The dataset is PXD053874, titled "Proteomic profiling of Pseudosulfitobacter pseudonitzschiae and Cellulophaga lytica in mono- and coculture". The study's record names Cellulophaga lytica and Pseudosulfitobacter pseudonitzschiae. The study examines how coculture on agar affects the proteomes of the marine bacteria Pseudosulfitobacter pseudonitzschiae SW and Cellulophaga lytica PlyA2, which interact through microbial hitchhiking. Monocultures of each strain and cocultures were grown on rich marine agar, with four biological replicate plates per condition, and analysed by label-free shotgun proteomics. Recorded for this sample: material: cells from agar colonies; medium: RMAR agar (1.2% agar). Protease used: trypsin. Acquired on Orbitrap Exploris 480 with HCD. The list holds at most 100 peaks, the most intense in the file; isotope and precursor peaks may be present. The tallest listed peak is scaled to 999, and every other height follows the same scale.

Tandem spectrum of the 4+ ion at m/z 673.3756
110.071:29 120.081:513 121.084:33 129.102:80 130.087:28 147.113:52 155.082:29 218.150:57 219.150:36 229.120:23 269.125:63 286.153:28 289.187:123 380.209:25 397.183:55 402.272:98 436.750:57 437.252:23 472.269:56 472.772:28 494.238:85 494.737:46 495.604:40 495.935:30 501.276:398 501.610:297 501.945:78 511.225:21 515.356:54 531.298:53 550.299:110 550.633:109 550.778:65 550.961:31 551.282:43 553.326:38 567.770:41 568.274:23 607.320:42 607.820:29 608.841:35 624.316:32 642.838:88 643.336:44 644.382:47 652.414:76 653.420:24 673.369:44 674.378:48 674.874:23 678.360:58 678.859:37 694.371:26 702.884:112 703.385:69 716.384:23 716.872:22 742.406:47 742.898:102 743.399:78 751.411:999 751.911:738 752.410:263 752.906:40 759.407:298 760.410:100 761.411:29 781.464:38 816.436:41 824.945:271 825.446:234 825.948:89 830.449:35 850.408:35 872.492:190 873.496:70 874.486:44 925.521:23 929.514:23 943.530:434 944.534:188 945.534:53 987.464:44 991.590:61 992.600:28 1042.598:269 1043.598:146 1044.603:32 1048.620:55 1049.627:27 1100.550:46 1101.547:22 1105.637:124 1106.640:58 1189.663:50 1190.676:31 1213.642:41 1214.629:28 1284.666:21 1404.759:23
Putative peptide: KMSALLDLAVFPGNQGGPLEHIIAAK (prob. 0.99)
Calculated monoisotopic mass: 2689.4625 Da | Precursor error: +4.0 ppm | Matched intensity: 87% | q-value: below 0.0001 | Protein match: Serine hydroxymethyltransferase (glyA, F0R9X8) | Location: 253-278 | Order taken from the database: K1-L5, G13-Q15, P18-L19
Annotated peaks: y(15)++ 751.41 | y(15)++ isotope 751.91 | imm(F) 120.08 | b(9) 943.53 | y(15)+++ 501.28 | b(7) 759.41 | y(15)+++ isotope 501.61 | y(16)++ 824.95 | b(10) 1042.60 | y(15)++ 2nd isotope 752.41 | y(16)++ isotope 825.45 | b(8) 872.49 | b(9) isotope 944.53 | b(10) isotope 1043.60 | y(11) 1105.64 | y(3) 289.19 | y(14)++ 702.88 | y(16)+++ 550.30 | y(16)+++ isotope 550.63 | y(15)-NH3++ 742.90 | b(7) isotope 760.41 | y(4) 402.27 | y(16)++ 2nd isotope 825.95 | y(1)-H2O 129.10 | y(15)-NH3++ isotope 743.40 | y(15)+++ 2nd isotope 501.95 | y(6) 652.41 | b(8) isotope 873.50 | y(14)++ isotope 703.39 | internal-PGN 269.13 | y(9) 991.59 | y(11) isotope 1106.64 | y(2) 218.15 | b(8)++ 436.75 | b(9)++ 472.27 | internal-PGNQ 397.18 | y(10) 1048.62 | y(5) 515.36 | b(5) 531.30 | b(9) 2nd isotope 945.53 | y(1) 147.11 | b(11) 1189.66 | b(6) 644.38 | y(15)-H2O++ 742.41 | precursor++++ 673.37 | y(17)++ 874.49 | y(16)-NH3++ 816.44 | y(15)++ 3rd isotope 752.91 | y(11)++ 553.33 | y(7) 781.46 | y(12)-NH3++ 608.84 | imm(F) isotope 121.08 | b(10) 2nd isotope 1044.60 | b(11) isotope 1190.68 | imm(H) 110.07 | internal-PG 155.08 | b(7) 2nd isotope 761.41 | y(1)-NH3 130.09 | b(9)++ isotope 472.77 | y(9) isotope 992.60 | y(10) isotope 1049.63 | y(14)-NH3++ 694.37 | b(7)++ 380.21 | y(6) isotope 653.42 | b(8)++ isotope 437.25 | b(9)-H2O 925.52 | internal-LD 229.12 | y(14) 1404.76 | internal-PGNQGG 511.23